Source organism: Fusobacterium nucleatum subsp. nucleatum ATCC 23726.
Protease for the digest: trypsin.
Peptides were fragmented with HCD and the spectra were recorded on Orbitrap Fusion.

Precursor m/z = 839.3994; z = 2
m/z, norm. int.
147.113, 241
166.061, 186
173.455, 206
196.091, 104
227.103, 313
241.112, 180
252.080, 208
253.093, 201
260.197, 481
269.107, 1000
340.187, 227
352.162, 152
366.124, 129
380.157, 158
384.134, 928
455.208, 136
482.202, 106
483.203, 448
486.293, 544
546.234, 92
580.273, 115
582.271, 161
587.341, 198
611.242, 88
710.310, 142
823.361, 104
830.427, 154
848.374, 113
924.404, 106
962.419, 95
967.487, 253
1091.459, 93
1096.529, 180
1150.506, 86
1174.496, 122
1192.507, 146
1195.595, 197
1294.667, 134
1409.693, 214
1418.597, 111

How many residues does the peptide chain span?
Its length is 14 residues.

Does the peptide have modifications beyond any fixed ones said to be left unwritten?
None to report.

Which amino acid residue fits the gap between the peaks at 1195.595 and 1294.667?
Observed difference: 99.072. Matching residue: valine (V). Residue mass: 99.068.

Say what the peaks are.
147.113 -> y_1 +K, 260.197 -> y_2 +L, 486.293 -> y_4 +PE, 587.341 -> y_5 +T, 830.427 -> y_7 +NE, 967.487 -> y_8 +H, 1096.529 -> y_9 +E, 1195.595 -> y_10 +V, 1294.667 -> y_11 +V, 1409.693 -> y_12 +D, 269.107 -> b_2 +MH, 384.134 -> b_3 +D, 483.203 -> b_4 +V, 582.271 -> b_5 +V, 848.374 -> b_7 +EH, 962.419 -> b_8 +N, 1091.459 -> b_9 +E, 546.234 -> b_9++, 1192.507 -> b_10 +T, 1418.597 -> b_12 +PE, 366.124 -> b_3-H2O, 1174.496 -> b_10-H2O, 241.112 -> a_2, 455.208 -> a_4, 227.103 -> int(PE), 253.093 -> int(HD), 340.187 -> int(PEL), 352.162 -> int(HDV), 482.202 -> int(HNET)

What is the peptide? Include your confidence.
MHDVVEHNETPELK [confident]

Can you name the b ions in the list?
b2, b3, b4, b5, b7, b8, b9, b10 and b12.

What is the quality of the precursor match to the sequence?
The expected m/z is 839.3987, making the error +0.8 ppm.